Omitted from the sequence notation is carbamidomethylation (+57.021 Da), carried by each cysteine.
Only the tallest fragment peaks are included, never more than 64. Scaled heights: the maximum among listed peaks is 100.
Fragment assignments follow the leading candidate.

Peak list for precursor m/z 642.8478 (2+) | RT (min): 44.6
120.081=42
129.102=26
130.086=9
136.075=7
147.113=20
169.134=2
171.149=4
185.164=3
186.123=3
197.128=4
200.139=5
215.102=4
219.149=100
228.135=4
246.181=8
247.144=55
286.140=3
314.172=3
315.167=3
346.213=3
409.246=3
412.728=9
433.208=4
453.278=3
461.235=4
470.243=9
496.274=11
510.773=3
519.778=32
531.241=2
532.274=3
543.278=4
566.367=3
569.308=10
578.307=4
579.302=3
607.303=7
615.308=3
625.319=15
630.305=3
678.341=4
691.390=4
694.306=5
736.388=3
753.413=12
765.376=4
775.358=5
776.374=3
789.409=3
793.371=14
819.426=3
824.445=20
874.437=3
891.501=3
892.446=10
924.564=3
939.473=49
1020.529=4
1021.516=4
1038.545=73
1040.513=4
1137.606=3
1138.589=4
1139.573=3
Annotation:
- 147.113: y1 +K
- 246.181: y2 +V
- 409.246: y3 +Y
- 496.274: y4 +S
- 625.319: y5 +E
- 753.413: y6 +K
- 824.445: y7 +A
- 412.728: y7²⁺
- 939.473: y8 +D
- 470.243: y8²⁺
- 1038.545: y9 +V
- 519.778: y9²⁺
- 1137.606: y10 +V
- 569.308: y10²⁺
- 247.144: b2 +FV
- 346.213: b3 +V
- 461.235: b4 +D
- 532.274: b5 +A
- 789.409: b7 +KE
- 1138.589: b10 +SYV
- 129.102: y1-H2O
- 130.086: y1-NH3
- 607.303: y5-H2O
- 736.388: y6-NH3
- 1020.529: y9-H2O
- 510.773: y9-H2O²⁺
- 1021.516: b9-H2O
- 219.149: a2
- 200.139: AK internal
- 215.102: VD internal
- 286.140: VDA internal
- 314.172: VVD internal
- 315.167: DAK internal
- 120.081: immonium F
- 136.075: immonium Y
Candidate peptides:
1. FVVDAKESYVK	99%
Formula: C60H93N13O18
Peptide ends: one end was not made by the enzyme
Order taken from the database: none

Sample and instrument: The sample was obtained from Mus musculus. Sample details: material: tibialis anterior muscle (pooled); extract: diGly (K-ε-GG) ubiquitin remnant peptide enrichment. Cleavage enzyme: trypsin. Setup: Orbitrap Fusion Lumos, HCD.